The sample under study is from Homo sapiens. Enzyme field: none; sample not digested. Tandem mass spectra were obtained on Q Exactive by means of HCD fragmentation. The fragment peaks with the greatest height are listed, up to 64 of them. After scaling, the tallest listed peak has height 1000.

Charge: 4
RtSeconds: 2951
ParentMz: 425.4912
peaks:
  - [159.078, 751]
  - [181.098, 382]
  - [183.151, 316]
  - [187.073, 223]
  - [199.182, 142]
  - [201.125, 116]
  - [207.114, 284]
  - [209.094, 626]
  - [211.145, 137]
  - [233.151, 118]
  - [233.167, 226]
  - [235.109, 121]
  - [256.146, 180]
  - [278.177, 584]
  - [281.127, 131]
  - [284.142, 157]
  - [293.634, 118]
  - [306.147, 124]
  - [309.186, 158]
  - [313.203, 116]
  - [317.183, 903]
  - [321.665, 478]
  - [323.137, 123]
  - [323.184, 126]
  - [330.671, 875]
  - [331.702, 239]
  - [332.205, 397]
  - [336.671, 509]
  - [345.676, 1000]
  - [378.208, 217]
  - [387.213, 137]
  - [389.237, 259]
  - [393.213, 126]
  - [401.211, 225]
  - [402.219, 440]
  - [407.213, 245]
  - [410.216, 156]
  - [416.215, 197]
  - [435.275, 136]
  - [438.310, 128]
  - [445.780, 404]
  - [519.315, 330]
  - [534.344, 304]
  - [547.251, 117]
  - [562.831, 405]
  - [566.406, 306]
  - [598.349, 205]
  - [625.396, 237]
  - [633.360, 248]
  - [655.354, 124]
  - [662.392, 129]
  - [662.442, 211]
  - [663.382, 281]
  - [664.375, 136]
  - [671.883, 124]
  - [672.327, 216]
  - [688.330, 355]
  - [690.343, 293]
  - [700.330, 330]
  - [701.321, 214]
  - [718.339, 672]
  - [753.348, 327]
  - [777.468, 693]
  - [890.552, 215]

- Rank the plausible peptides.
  {"NNKFASFIDKVRFL": 0.99}

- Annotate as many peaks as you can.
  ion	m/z
y6^2+	389.237
y3	435.275
y7^2+	445.780
y8^2+	519.315
y4	534.344
y9^2+	562.831
y10^2+	598.349
y5	662.442
y11^2+	671.883
y6	777.468
y7	890.552

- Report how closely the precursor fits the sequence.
  Since the calculated m/z is 425.4886, the error works out to +6.1 ppm.

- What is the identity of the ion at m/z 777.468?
  Assignment for m/z 777.468: y6, i.e. the last 6 residues (DKVRFL), charge 1+.

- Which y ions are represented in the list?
  y3, y4, y5, y6, y7, y8, y9, y10 and y11.